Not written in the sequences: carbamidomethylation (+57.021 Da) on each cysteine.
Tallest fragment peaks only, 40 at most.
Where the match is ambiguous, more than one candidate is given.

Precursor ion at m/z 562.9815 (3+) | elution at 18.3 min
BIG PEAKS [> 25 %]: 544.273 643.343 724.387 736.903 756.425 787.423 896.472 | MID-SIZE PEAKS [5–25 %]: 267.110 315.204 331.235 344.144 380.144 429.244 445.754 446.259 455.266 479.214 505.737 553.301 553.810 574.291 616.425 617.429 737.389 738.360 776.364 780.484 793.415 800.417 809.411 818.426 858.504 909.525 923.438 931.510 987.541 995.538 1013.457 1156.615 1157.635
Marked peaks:
315.204 → y3 +PAK
429.244 → y4 +N
544.273 → y5 +D
643.343 → y6 +V
756.425 → y7 +L
1156.615 → y11
736.903 → y14^2 +TSK
787.423 → y15^2 +T
818.426 → b8
931.510 → b9 +L
800.417 → b8-H2O
Match: ITTSKGETLLVDNPAK
Probability: 0.99
Modified residues: none | Chemical formula: C73H127N19O26 | Calculated monoisotopic mass: 1685.9200 Da | Precursor mass error: +1.6 ppm | Explained intensity: 34% | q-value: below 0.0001 | Organism: Myxococcus xanthus | Observed mass: 1685.923 Da | Order not fixed by the main ion series: T3-K5, G6-T8, P14-K16
Apparently also in the isolation window: KVSSYIDLAK [z=2] - y3 331.235, y4 446.259, b7 793.415, y8 896.472, y9 995.538

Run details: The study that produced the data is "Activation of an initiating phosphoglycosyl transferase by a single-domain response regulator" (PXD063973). The sample is from Myxococcus xanthus DK 1622. Sample details: strain: DK1622 background; material: cells. Protein digestion was performed with trypsin. MS instrument: Orbitrap Exploris 480 | fragmentation: HCD.